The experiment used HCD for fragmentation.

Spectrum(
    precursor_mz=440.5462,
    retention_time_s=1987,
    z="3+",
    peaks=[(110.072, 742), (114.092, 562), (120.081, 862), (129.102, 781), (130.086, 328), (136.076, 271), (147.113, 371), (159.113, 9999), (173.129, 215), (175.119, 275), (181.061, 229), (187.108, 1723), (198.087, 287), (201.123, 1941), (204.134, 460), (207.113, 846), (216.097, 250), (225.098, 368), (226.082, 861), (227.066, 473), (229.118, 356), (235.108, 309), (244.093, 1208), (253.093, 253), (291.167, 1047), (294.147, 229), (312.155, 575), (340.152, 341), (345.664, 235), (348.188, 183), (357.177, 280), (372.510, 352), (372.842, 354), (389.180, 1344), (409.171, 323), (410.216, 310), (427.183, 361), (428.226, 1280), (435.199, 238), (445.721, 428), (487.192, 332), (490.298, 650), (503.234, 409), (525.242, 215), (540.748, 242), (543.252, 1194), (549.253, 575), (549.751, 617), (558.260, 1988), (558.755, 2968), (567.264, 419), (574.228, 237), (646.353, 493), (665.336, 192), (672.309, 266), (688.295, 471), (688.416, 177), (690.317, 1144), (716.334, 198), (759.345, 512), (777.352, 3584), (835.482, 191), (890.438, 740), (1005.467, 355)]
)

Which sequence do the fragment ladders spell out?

With a charge of 3+, the precursor at m/z 440.5462 amounts to 1318.617 Da as a neutral molecule.

Starting from water plus a proton (19.018), the y series reads from the C-terminus:
y1 147.113: +128.095 = K
y2 204.134: +57.021 = G
y3 291.167: +87.033 = S
y4 428.226: +137.059 = H
y5 543.252: +115.026 = D
y6 690.317: +147.065 = F
y7 777.352: +87.035 = S
y8 890.438: +113.086 = L/I
y9 1005.467: +115.029 = D
Subtract the last y ion from the whole peptide (MH+): 314.16 = tentatively K + W, or Q + W, order unknown

Together the steps give {314.16}DLSFDHSGK, with each open stretch written as its mass. Each L may be isoleucine.

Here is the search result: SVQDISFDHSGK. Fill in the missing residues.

SVQ accounts for the 314.16 gap (calc. 314.159).
The whole peptide comes to 1318.615 Da, against 1318.617 measured.

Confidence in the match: 0.99
Assigned peaks:
y1 +K	147.113
y2 +G	204.134
y3 +S	291.167
y4 +H	428.226
y5 +D	543.252
y6 +F	690.317
y6++	345.664
y7 +S	777.352
y7++	389.180
y8 +I	890.438
y8++	445.721
y9 +D	1005.467
y9++	503.234
y10++ +Q	567.264
b2 +SV	187.108
b10++	558.755
y1-H2O	129.102
y1-NH3	130.086
y4-H2O	410.216
y5-H2O	525.242
y6-H2O	672.309
y7-H2O	759.345
y10-H2O++	558.260
b10-H2O++	549.751
a2	159.113
IS-CO internal	173.129
IS internal	201.123
SF-CO internal	207.113
QD-CO internal	216.097
HS internal	225.098
DI internal	229.118
SF internal	235.108
QD internal	244.093
DH internal	253.093
QDI internal	357.177
SFDH internal	487.192
imm H	110.072
imm F	120.081